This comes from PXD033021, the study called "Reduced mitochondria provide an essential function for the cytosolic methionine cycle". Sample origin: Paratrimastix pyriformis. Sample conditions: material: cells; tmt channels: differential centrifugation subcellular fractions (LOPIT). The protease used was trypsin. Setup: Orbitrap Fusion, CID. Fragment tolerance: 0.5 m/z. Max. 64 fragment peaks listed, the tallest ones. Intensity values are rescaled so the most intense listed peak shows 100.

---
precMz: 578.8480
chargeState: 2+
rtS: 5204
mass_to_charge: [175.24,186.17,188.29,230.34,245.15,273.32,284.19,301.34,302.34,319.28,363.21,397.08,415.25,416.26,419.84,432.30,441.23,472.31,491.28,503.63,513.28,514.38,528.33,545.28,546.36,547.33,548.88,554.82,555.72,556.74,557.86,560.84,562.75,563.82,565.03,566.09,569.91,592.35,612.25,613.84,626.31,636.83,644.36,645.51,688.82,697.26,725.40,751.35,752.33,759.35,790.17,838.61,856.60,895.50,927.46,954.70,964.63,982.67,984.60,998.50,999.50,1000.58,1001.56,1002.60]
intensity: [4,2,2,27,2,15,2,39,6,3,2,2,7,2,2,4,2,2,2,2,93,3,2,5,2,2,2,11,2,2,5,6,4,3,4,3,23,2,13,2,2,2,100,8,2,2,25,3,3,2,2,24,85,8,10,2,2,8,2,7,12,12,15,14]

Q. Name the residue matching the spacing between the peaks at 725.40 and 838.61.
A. The residue matching the gap of 113.21 is leucine or isoleucine (L/I), residue mass 113.08.

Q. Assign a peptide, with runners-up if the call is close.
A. (+229.16)-APDVLLGSR
Certainty: secure

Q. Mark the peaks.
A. y1 = 175.24, y2-NH3 = 245.15, a1 or y5^2 = 273.32, b1 = 301.34, y3 = 319.28, y4-NH3 = 415.25, y4-NH3+i = 416.26, y4 = 432.30, b3 = 513.28, b3+i = 514.38, y5 = 545.28, y5+i = 546.36, parent-H2O^2 = 569.91, b4 = 612.25, y6-H2O = 626.31, y6 = 644.36, y6+i = 645.51, b5 = 725.40, b6 = 838.61, y8 = 856.60, b7 = 895.50, b8 = 982.67

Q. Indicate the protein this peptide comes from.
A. Cell division control protein 2 (PAPYR_7842, A0ABQ8UDE9), residues 249 to 257.

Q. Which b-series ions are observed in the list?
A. b1, b3, b4, b5, b6, b7 and b8.

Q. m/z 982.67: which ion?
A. The peak at m/z 982.67 comes from b8, that is, the first 8 residues (APDVLLGS), charge 1+.